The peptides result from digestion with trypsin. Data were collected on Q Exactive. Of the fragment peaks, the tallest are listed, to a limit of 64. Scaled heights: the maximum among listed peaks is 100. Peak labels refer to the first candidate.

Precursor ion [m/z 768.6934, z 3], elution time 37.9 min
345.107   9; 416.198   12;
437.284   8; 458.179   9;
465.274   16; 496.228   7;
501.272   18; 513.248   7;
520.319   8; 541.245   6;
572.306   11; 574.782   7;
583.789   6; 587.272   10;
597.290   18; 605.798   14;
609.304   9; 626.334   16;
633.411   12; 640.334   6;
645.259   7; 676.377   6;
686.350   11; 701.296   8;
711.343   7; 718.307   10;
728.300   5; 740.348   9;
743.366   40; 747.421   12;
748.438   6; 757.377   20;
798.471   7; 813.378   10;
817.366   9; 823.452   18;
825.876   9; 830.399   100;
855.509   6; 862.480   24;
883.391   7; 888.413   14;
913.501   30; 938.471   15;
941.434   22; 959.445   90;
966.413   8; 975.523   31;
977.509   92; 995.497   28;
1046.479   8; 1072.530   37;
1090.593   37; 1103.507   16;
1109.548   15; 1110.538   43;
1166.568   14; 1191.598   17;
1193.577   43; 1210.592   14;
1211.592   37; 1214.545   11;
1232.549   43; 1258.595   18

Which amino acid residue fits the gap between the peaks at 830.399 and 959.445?
gap=129.046; residue=glutamate (E); residue mass=129.043

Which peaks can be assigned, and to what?
501.272 y5 | 572.306 y6 | 686.350 y7 | 743.366 y8 | 830.399 y9 | 959.445 y10 | 1072.530 y11 | 1258.595 y13 | 416.198 b4 | 513.248 b5 | 626.334 b6 | 757.377 b7 | 888.413 b8 | 1046.479 b10 | 1103.507 b11 | 1232.549 b12 | 813.378 y9-NH3 | 941.434 y10-H2O | 496.228 b5-NH3 | 609.304 b6-NH3 | 740.348 b7-NH3 | 1214.545 b12-H2O

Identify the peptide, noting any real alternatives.
MGINPIMMSAGELESGNAGEPAK, near certain, 99%

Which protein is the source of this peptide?
Ribulose bisphosphate carboxylase/oxygenase activase, chloroplastic (RCA, P10896), residues 182 to 204 (not unique: other genes encoding it, 1).

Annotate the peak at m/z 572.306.
m/z 572.306 is identified as y6, representing the last 6 residues (AGEPAK), charge 1+.

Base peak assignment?
The m/z 830.399 peak is y9, meaning the last 9 residues (SGNAGEPAK), charge 1+.